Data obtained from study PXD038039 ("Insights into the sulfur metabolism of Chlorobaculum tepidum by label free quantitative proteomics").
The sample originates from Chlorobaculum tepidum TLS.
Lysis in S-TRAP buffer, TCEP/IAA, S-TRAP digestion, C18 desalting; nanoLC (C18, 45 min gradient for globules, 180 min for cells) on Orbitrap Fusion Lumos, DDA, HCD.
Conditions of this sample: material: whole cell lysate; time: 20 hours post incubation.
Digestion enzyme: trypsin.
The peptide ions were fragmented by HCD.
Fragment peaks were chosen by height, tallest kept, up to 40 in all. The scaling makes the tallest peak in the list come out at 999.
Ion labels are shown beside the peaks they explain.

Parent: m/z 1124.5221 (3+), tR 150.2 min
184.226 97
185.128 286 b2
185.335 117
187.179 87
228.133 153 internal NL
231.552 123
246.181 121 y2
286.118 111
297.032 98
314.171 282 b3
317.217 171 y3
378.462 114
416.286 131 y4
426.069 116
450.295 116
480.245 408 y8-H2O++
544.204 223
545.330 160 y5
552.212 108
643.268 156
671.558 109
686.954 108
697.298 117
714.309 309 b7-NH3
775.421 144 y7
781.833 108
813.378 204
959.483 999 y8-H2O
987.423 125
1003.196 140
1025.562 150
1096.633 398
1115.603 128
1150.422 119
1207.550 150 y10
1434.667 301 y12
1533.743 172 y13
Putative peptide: AIEVNGM[Oxidation]SVETDENGYLVNLDDW[Oxidation]TEEVAVK
How sure: about even